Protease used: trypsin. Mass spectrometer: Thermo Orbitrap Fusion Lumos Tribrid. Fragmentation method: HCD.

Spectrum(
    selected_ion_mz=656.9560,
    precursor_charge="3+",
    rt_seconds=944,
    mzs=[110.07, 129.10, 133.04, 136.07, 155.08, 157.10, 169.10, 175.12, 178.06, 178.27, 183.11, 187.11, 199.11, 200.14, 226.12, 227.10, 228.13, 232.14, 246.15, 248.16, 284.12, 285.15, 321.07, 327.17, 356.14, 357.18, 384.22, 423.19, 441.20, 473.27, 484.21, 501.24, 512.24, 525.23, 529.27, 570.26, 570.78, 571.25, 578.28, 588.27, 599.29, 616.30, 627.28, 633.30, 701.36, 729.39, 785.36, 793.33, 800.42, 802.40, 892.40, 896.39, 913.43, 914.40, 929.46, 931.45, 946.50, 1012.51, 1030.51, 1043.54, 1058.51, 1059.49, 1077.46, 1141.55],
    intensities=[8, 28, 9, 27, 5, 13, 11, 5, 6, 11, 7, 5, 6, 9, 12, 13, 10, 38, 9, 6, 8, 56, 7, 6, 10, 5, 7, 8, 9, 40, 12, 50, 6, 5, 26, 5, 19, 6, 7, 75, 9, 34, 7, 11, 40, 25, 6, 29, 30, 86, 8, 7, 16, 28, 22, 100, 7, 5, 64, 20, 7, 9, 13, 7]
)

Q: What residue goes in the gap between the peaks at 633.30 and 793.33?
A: The separation is 160.03, consistent with cysteine (C) with carbamidomethylation at residue mass 160.03.

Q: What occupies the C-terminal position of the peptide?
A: It is lysine (K).

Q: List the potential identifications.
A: {"VDQFHGTEYVC[Carbamidomethyl]C[Carbamidomethyl]PQTK": "very high"}

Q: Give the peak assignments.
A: 248.16 [y2 +TK] | 473.27 [y4 +PQ] | 633.30 [y5 +C[Carbamidomethyl]] | 793.33 [y6 +C[Carbamidomethyl]] | 892.40 [y7 +V] | 627.28 [b5] | 785.36 [b7 +GT] | 914.40 [b8 +E] | 1077.46 [b9 +Y] | 129.10 [y1-H2O] | 228.13 [y4-H2O++] | 896.39 [b8-H2O] | 187.11 [a2] | 599.29 [a5] | 110.07 [imm H] | 133.04 [imm C(cam)] | 136.07 [imm Y]